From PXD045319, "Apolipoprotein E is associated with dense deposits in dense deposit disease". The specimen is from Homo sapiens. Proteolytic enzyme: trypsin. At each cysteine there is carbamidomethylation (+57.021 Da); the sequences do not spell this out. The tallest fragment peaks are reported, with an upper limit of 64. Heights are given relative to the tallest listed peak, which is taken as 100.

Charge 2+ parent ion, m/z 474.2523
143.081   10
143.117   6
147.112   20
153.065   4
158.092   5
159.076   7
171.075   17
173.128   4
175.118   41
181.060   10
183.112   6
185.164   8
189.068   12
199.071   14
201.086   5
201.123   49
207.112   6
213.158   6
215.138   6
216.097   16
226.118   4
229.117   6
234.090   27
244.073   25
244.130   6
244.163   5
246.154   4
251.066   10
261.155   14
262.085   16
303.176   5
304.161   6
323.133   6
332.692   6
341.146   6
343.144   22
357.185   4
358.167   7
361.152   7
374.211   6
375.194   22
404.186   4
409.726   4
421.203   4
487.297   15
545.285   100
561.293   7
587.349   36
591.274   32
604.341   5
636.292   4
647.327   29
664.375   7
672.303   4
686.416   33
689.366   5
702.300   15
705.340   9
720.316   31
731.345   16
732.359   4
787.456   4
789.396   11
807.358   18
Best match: CTVIVNNK, probability 99%
Modifications: only the fixed ones; Elemental formula: C39H70N12O13S; Monoisotopic mass: 946.4906 Da; Precursor mass error: -0.6 ppm; Bonds covered: 6 of 7; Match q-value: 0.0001; From protein: Platelet endothelial cell adhesion molecule (PECAM1, P16284); Residues: 109-116; Species: Homo sapiens; Precursor neutral mass: 946.490 Da; Order not fixed by the main ion series: I4-V5
Explained peaks: {"147.112": "y1", "234.090": "a2", "244.073": "b2-H2O", "244.130": "y2-NH3", "261.155": "y2", "262.085": "b2", "343.144": "b3-H2O", "357.185": "y3-H2O", "358.167": "y3-NH3", "361.152": "b3", "375.194": "y3", "587.349": "y5", "686.416": "y6", "787.456": "y7"}